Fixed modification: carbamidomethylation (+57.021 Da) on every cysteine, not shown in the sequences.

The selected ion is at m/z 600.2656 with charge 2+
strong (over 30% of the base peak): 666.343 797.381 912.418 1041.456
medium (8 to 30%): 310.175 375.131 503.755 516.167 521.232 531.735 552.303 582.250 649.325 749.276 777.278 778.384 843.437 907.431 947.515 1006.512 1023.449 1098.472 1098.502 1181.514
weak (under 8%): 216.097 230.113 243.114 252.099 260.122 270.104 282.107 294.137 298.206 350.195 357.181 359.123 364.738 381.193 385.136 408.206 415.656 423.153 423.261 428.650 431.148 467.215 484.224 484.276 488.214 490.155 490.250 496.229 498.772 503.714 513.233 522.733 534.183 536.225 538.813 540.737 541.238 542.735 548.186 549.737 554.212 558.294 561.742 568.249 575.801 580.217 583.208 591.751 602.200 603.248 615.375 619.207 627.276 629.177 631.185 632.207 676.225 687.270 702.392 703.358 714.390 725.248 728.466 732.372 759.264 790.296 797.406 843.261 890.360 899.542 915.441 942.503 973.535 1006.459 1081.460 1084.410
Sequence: TGEDMNEIYK, 0.99
PTMs: none
Calculated monoisotopic mass: 1198.5176 Da
Precursor mass error: -0.8 ppm
Intensity explained: 51%
Protein's organism: Caulobacter vibrioides
Neutral mass: 1198.517 Da
Peak assignments:
| m/z | ion |
|---|---|
| 310.18 | y2 |
| 423.26 | y3 |
| 552.30 | y4 |
| 666.34 | y5 |
| 797.38 | y6 |
| 912.42 | y7 |
| 1041.46 | y8 |
| 521.23 | y8^2 |
| 1098.47 | y9 |
| 549.74 | y9^2 |
| 534.18 | b5 |
| 777.28 | b7 |
| 890.36 | b8 |
| 649.33 | y5-NH3 |
| 1023.45 | y8-H2O |
| 1081.46 | y9-NH3 |
| 540.74 | y9-H2O^2 |
| 541.24 | y9-NH3^2 |
| 270.10 | b3-H2O |
| 385.14 | b4-H2O |
| 516.17 | b5-H2O |
| 759.26 | b7-H2O |
| 260.12 | a3 |
| 749.28 | a7 |
| 591.75 | parent-NH3^2 |
| 375.13 | int MNE |
| 488.21 | int MNEI |

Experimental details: The analysed material came from Caulobacter vibrioides NA1000. Experimental condition: strain: NA1000; medium: PYE. The proteins underwent trypsin digestion. Instrument: timsTOF Pro.